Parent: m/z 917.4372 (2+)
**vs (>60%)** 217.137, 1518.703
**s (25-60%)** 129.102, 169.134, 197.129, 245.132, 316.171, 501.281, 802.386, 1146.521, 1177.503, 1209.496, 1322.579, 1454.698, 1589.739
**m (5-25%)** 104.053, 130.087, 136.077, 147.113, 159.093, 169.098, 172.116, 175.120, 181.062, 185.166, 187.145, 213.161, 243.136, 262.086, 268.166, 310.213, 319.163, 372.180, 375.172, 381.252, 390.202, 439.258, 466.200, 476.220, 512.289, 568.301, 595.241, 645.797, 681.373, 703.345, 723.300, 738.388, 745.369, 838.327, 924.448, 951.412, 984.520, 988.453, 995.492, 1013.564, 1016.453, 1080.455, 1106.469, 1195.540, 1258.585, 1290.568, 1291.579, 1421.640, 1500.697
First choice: MIAPVLEELDQEM[Oxidation]GDK, 99%
PTMs: oxidation on M13
Precursor error: +3.4 ppm
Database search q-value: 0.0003
From protein: Thioredoxin (trxA, P14949)
Residues: 34-49
Neutral mass: 1832.860 Da
Interpreted peaks: 104.053 is immonium M, 129.102 is y1-H2O, 130.087 is y1-NH3, 147.113 is y1, 169.098 is AP internal, 169.134 is PV-CO internal, 185.166 is VL-CO internal, 197.129 is PV internal, 213.161 is VL internal, 217.137 is a2, 243.136 is LE internal, 245.132 is b2, 268.166 is APV internal, 310.213 is PVL internal, 316.171 is b3, 319.163 is y3, 372.180 is LEE internal, 381.252 is IAPV internal, 439.258 is PVLE internal, 466.200 is y4, 512.289 is b5, 568.301 is PVLEE internal, 595.241 is y5, 723.300 is y6, 838.327 is y7, 951.412 is y8, 1016.453 is y9-CH4SO, 1080.455 is y9, 1209.496 is y10, 1258.585 is y11-CH4SO, 1322.579 is y11, 1421.640 is y12, 1454.698 is y13-CH4SO, 1500.697 is y13-H2O, 1518.703 is y13, 1589.739 is y14

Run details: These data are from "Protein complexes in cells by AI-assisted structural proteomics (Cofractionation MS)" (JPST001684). organism=Bacillus subtilis subsp. subtilis str. 168. Conditions of this sample: strain: 168. The digest was prepared with trypsin. Data were collected on Q Exactive.